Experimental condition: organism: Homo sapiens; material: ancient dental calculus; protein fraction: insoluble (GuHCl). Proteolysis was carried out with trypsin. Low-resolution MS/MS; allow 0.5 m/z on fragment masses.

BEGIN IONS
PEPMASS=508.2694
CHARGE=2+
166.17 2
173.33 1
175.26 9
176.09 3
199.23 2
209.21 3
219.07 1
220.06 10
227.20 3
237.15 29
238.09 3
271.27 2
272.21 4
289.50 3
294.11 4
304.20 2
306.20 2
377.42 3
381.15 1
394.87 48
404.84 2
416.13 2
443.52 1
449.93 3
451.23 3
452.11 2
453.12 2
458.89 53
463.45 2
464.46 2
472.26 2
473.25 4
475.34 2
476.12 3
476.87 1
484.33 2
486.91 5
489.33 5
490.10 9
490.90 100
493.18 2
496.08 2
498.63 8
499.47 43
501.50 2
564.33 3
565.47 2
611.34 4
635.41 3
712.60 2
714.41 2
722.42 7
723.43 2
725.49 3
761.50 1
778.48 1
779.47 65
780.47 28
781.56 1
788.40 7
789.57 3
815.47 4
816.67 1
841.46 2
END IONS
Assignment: VHGSAIFER
Estimated probability: 99%
Modified residues: none
Elemental formula: C45H70N14O13
Monoisotopic mass: 1014.5247 Da
Precursor mass error: -0.4 ppm
Intensity explained: 49%
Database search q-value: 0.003
Observed mass: 1014.524 Da
Order taken from the database: F7-E8
Annotated peaks: y1 +R (175.26), y3 +FE (451.23), y4 +I (564.33), y5 +A (635.41), y6 +S (722.42), y7 +G (779.47), y8²⁺ +H (458.89), b2 +VH (237.15), b3 +G (294.11), b2-NH3 (220.06), a2 (209.21), prec-H2O²⁺ (499.47), y6 isotope (723.43), y7 isotope (780.47)